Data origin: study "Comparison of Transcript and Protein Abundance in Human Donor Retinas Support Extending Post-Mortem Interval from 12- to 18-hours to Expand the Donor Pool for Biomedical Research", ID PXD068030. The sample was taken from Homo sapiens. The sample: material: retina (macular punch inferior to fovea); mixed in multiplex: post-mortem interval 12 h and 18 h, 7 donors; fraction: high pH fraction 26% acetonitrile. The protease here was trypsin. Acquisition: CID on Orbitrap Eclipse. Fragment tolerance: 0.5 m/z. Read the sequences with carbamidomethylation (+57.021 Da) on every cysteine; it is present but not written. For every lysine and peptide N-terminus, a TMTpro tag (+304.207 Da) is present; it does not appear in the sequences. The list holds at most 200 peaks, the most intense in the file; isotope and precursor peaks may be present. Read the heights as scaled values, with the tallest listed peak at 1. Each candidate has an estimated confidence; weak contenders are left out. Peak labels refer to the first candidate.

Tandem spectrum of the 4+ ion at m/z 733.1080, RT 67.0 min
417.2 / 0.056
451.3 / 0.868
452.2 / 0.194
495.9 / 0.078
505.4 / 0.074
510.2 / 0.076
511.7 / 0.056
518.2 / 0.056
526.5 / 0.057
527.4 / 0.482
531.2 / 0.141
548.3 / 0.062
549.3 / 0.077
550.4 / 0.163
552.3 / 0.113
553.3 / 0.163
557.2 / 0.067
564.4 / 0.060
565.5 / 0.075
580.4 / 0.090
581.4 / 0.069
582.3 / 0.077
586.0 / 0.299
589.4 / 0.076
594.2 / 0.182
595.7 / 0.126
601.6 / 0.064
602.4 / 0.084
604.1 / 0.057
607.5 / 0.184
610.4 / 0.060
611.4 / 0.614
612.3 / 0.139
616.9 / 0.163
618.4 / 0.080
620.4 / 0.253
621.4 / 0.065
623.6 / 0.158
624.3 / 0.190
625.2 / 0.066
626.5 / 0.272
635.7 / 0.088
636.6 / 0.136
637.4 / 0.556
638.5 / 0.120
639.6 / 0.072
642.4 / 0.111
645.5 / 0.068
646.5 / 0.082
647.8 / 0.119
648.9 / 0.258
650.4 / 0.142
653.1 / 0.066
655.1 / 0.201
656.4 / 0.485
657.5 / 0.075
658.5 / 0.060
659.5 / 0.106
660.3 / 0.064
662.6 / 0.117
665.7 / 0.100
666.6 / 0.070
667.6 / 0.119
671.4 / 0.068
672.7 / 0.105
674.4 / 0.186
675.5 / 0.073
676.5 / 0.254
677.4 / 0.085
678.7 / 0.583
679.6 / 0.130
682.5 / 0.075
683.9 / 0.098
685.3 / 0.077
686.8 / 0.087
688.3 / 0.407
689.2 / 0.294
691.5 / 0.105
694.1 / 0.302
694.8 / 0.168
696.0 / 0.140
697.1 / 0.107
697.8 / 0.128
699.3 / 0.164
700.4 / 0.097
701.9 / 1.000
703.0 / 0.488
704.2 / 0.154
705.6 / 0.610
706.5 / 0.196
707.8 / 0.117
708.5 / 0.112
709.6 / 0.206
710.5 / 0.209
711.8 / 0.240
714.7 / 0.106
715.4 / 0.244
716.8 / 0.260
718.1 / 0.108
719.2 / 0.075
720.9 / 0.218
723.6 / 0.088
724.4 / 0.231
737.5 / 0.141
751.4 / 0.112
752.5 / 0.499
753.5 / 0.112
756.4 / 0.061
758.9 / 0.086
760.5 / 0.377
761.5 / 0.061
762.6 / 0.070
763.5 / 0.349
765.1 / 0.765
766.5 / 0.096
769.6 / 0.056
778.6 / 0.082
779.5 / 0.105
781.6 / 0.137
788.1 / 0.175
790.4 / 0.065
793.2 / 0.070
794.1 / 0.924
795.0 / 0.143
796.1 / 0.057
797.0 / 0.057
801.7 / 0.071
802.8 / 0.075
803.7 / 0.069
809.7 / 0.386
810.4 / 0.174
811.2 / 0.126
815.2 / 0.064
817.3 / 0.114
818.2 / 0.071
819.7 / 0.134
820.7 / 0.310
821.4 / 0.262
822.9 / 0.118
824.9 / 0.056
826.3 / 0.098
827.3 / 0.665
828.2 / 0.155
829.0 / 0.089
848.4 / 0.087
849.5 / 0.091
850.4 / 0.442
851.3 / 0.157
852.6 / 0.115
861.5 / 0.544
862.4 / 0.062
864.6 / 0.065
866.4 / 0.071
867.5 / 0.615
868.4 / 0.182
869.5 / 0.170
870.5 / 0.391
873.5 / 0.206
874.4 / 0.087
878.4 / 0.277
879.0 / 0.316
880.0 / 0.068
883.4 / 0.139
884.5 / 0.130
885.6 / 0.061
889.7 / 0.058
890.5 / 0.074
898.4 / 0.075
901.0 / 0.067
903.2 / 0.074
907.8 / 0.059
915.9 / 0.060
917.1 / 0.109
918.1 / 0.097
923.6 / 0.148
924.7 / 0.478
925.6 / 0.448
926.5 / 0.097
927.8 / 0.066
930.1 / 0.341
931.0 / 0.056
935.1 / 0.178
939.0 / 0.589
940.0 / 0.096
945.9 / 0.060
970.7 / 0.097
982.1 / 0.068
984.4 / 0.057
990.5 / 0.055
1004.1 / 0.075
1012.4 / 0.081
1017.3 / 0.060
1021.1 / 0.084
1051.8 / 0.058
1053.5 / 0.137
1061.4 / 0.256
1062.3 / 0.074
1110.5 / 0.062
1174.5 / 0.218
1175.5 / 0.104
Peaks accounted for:
y1 +K 451.3
y2 +V 550.4
y3 +S 637.4
y4 +D 752.5
y5 +N(deam) 867.5
y6 +W 1053.5
y6 2+ 527.4
y10 2+ 760.5
y11 2+ +V 809.7
y13 2+ +LH 935.1
y15 3+ +YA 701.9
b2 +SC 552.3
b6 1061.4
b7 +L 1174.5
b8 2+ +H 656.4
b10 2+ +VD 763.5
b12 2+ +IT 870.5
b13 2+ +H 939.0
b16 3+ +WN(deam)D 765.1
y5-H2O 849.5
b4 or b18 3+ 827.3
y1 isotope 452.2
y3 isotope 638.5
y4 isotope 753.5
y5 isotope 868.4
b6 isotope 1062.3
b7 isotope 1175.5
Best candidate: SCCDYALHVDITHWN(deam)DSVK
Certainty: probable, 95%
Modifications: deamidation on N15; Chemical formula: C115[13C]14H195N29[15N]4O40S2; Theoretical neutral mass: 2928.4032 Da; Precursor error: -0.1 ppm; Explained intensity: 29%; Protein: Dihydropyrimidinase-related protein 3 (DPYSL3, Q14195); Neutral mass: 2928.403 Da